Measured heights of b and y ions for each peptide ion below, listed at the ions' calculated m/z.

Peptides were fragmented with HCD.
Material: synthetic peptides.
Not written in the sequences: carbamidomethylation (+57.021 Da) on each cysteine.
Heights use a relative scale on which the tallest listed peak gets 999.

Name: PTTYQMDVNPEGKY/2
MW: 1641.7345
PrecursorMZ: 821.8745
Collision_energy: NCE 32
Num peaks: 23
182.081 60 y1
199.108 390 b2
300.155 230 b3
310.176 210 y2
367.198 370 y3
463.219 110 b4
591.277 220 b5
593.293 999 y5
672.300 30 y11 2+
707.336 320 y6
722.318 110 b6
773.348 20 y13 2+
806.404 140 y7
837.345 260 b7
921.431 170 y8
936.413 100 b8
1050.456 110 b9
1052.472 260 y9
1180.530 140 y10
1276.551 20 b11
1343.594 140 y11
1444.641 150 y12
1545.689 70 y13

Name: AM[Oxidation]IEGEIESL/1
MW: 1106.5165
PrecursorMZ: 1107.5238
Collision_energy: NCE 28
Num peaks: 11
132.102 20 y1
219.080 400 b2
219.134 30 y2
332.164 370 b3
348.177 60 y3
461.206 400 b4
518.228 160 b5
647.271 999 b6
760.355 430 b7
889.397 320 b8
976.429 110 b9

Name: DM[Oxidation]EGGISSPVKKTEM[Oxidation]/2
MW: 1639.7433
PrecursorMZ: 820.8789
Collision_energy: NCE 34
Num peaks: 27
166.053 555 y1
263.070 949 b2
295.096 151 y2
392.112 363 b3
396.144 151 y3
424.731 71 y7 2+
449.134 141 b4
506.155 545 b5
511.763 50 y9 2+
524.238 575 y4
568.305 71 y10 2+
596.816 121 y11 2+
619.239 222 b6
625.326 303 y12 2+
652.333 494 y5
673.835 121 b13 2+
689.848 303 y13 2+
738.356 222 b14 2+
763.365 182 y14 2+
848.455 999 y7
935.487 494 y8
989.424 61 b10
1022.519 888 y9
1135.603 151 y10
1192.624 111 y11
1249.646 232 y12
1378.688 81 y13

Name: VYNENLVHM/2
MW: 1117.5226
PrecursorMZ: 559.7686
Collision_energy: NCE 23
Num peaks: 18
150.058 20 y1
263.139 360 b2
287.117 140 y2
377.182 80 b3
386.186 90 y3
428.703 70 y7 2+
485.243 30 b8 2+
499.270 50 y4
506.225 40 b4
510.234 180 y8 2+
613.313 130 y5
620.267 10 b5
733.352 30 b6
742.355 150 y6
832.420 20 b7
856.398 999 y7
969.479 20 b8
1019.461 190 y8

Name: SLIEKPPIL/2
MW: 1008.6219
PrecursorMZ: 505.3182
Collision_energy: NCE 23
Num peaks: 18
132.102 120 y1
201.123 659 b2
245.186 10 y2
314.207 150 b3
334.703 20 b6 2+
383.229 240 b7 2+
405.260 629 y7 2+
439.292 280 y4
439.771 40 b8 2+
443.250 50 b4
461.802 30 y8 2+
567.386 200 y5
571.345 20 b5
668.398 30 b6
696.429 619 y6
765.451 20 b7
809.513 999 y7
878.535 160 b8

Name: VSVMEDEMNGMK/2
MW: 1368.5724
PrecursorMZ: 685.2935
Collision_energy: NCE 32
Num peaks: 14
147.113 100 y1
187.108 390 b2
278.153 30 y2
286.176 120 b3
335.175 130 y3
449.218 180 y4
542.709 60 y9 2+
580.258 180 y5
709.301 220 y6
824.328 500 y7
953.370 879 y8
1084.411 999 y9
1183.479 240 y10
1270.511 280 y11

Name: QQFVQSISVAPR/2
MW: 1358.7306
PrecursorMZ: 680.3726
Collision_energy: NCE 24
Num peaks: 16
175.119 100 y1
257.124 260 b2
272.172 360 y2
343.209 500 y3
404.193 150 b3
429.246 40 y8 2+
442.277 110 y4
503.261 140 b4
529.309 619 y5
552.314 40 y10 2+
642.393 230 y6
718.352 20 b6
729.425 709 y7
857.484 999 y8
956.552 310 y9
1103.621 619 y10

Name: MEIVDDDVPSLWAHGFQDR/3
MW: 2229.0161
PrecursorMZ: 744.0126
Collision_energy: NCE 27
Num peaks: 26
175.119 80 y1
261.090 999 b2
374.174 500 b3
380.180 10 y6 2+
418.204 10 y3
473.243 70 b4
508.738 30 y8 2+
565.273 50 y4
608.797 20 y10 2+
622.294 150 y5
657.323 829 y11 2+
703.297 20 b6
706.857 230 y12 2+
759.353 150 y6
764.371 130 y13 2+
818.324 40 b7
821.884 250 y14 2+
830.390 130 y7
879.398 829 y15 2+
928.932 699 y16 2+
985.474 370 y17 2+
1016.470 160 y8
1049.995 70 y18 2+
1129.554 40 y9
1216.586 40 y10
1313.639 330 y11